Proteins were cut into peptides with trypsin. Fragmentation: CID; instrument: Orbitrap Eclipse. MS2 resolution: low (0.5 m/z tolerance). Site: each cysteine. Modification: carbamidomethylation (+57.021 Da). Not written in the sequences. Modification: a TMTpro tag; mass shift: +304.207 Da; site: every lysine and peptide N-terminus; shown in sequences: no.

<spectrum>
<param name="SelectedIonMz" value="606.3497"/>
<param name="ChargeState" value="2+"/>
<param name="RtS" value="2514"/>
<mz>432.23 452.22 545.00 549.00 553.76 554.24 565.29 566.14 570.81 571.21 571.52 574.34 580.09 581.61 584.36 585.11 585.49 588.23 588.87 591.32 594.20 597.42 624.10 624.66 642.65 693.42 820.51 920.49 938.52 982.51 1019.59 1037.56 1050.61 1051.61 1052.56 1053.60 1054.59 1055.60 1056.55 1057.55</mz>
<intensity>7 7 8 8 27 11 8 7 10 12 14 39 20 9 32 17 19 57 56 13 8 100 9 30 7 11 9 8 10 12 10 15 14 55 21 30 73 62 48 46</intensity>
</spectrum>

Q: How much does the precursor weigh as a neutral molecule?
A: It is 1210.685 Da, since (m/z − 1.00728) × 2 gives that value.

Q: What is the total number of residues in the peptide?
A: It contains 9 residues.

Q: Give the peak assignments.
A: 432.23 y(4) | 820.51 y(8) | 693.42 b(4) | 938.52 b(7) +SGT | 1037.56 b(8) +V | 920.49 b(7)-H2O | 1019.59 b(8)-H2O | 597.42 prec-H2O²⁺

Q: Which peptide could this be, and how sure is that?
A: STISSGTVR, 99%

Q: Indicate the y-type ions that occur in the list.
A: y4 and y8.

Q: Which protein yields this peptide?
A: Large ribosomal subunit protein bL31 (rpmE, A0A291QGC2), residues 26 to 34.

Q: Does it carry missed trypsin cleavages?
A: Missed cleavages: none.

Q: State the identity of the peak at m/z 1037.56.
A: m/z 1037.56, ion b(8), the first 8 residues (STISSGTV), charge 1+.